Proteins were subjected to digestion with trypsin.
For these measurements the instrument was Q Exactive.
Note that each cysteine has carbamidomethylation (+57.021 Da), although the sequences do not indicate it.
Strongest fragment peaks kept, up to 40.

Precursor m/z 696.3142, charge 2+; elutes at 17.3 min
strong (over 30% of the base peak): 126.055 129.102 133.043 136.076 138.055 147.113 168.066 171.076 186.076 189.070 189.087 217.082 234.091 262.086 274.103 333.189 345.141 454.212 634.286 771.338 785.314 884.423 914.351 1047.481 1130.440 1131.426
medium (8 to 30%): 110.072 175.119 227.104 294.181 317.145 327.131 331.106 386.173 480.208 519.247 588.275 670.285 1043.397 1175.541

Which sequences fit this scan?
1. SEGAYLHDADGTR [0.99]

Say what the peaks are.
175.12  y1 +R
333.19  y3 +GT
519.25  y5 +AD
771.34  y7 +HD
386.17  y7++
884.42  y8 +L
1047.48  y9 +Y
1175.54  y11 +GA
588.28  y11++
217.08  b2 +SE
274.10  b3 +G
345.14  b4 +A
327.13  b4-H2O
189.09  a2
317.15  a4
110.07  immonium H
136.08  immonium Y
Probably mixed in: CTSEEDTDCFK/2 at m/z 696.26, with y1 147.11, b2 262.09, y2 294.18, y3 454.21, y5 670.29, y6 785.31, y7 914.35, y8 1043.40